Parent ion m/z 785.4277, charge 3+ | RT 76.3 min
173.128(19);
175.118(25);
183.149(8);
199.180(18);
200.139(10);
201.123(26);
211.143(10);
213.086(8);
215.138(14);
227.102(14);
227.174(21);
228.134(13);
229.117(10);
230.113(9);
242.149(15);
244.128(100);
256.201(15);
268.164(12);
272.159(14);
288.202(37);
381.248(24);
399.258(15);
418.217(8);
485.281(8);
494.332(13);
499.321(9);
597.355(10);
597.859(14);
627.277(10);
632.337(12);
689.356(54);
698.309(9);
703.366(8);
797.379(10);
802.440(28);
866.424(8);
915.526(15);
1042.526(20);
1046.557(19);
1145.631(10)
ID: LIATIPEGTNQAVMLIGSAADLR
Confidence in the match: 90%
Error: -2.7 ppm; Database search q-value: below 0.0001; Taxon: Phaeodactylum tricornutum; Stretches of unproven order: A3-T4, I5-A12, S18-D21
Peaks accounted for:
175.118: y1
183.149: int. IP-28
199.180: a2
201.123: int. DL-28
211.143: int. IP
215.138: int. TI
227.102: int. PE
227.174: b2
229.117: int. DL
230.113: int. SAA
288.202: y2
381.248: b4-18
399.258: b4
494.332: b5-18
632.337: y6
689.356: y7
802.440: y8
915.526: y9
1046.557: y10
1145.631: y11

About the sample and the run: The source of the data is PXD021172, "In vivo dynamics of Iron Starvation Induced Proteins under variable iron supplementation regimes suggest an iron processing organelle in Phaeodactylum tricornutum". The biological material was derived from Phaeodactylum tricornutum. Sample conditions: material: cells. Proteins were proteolysed with trypsin. The spectra were recorded on Q Exactive Plus.